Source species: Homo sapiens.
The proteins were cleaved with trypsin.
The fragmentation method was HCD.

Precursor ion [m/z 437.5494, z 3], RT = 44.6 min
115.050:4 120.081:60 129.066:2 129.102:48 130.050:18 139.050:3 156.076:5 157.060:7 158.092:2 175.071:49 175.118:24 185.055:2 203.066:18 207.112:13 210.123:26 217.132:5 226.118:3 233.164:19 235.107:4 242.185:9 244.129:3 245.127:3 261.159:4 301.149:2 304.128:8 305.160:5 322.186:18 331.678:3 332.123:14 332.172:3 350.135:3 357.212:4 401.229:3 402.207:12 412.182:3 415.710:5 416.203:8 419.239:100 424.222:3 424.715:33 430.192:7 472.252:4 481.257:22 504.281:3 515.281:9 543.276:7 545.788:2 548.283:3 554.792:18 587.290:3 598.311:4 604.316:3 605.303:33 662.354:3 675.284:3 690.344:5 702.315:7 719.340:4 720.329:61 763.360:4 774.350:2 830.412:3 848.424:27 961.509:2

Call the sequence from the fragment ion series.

Given a precursor m/z of 437.5494 and a charge of 3+, the neutral mass equals 1309.626 Da.

y series from the C-terminal end, starting value H2O + H+ (19.018):
y1 175.118: +156.100 = R
y2 322.186: +147.068 = F
y3 419.239: +97.053 = P
y4 548.283: +129.044 = a gap consistent with E
y5 605.303: +57.020 = G
y6 720.329: +115.026 = D
y7 848.424: +128.095 = K
y8 961.509: +113.085 = L/I
MH+ - last y ion: 349.12 = a gap, perhaps W + Y

b series read N-terminus first; origin at a proton (1.007):
b2 203.066: +202.059 = a gap, perhaps A + M, or D + S
b3 350.135: +147.069 = F
b? 763.360: +413.225 = an open gap

Reading, N- to C-terminus: [gap 202.059]FLKDG[gap 129.044]PFR (unresolved stretches are given as masses). L is written for L/I.

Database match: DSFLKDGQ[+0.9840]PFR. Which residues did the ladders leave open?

Gap 202.059 -> DS (202.059)
Gap 129.044 -> Q[+0.9840] (129.043)
Peptide mass: 1309.630 Da (calculated).

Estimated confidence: very strong, 99%
Annotated peaks: {"y3": 419.239, "y6": 720.329, "immonium F": 120.081, "a2": 175.071, "y7^2": 424.715, "y5": 605.303, "y7": 848.424, "y3^2": 210.123, "y1": 175.118, "y8^2": 481.257, "internal FL-CO": 233.164, "y2": 322.186, "y9^2": 554.792, "b2": 203.066, "b3-H2O": 332.123, "internal SF-CO": 207.112, "internal LK": 242.185, "y7-NH3^2": 416.203, "y6-H2O": 702.315, "internal KDGQ[+0.9840]": 430.192, "internal PF-CO": 217.132, "y2-NH3": 305.160, "y7-H2O^2": 415.710, "y8-H2O^2": 472.252, "b7": 763.360, "internal LKD": 357.212, "internal FL": 261.159, "internal SF": 235.107, "y10^2": 598.311, "internal PF": 245.127, "b3": 350.135, "internal KD": 244.129, "y7-H2O": 830.412, "y3-H2O": 401.229, "internal FLKD": 504.281, "y4": 548.283, "y1-NH3": 158.092, "y8": 961.509, "y9-H2O^2": 545.788, "b2-H2O": 185.055, "internal KDG": 301.149}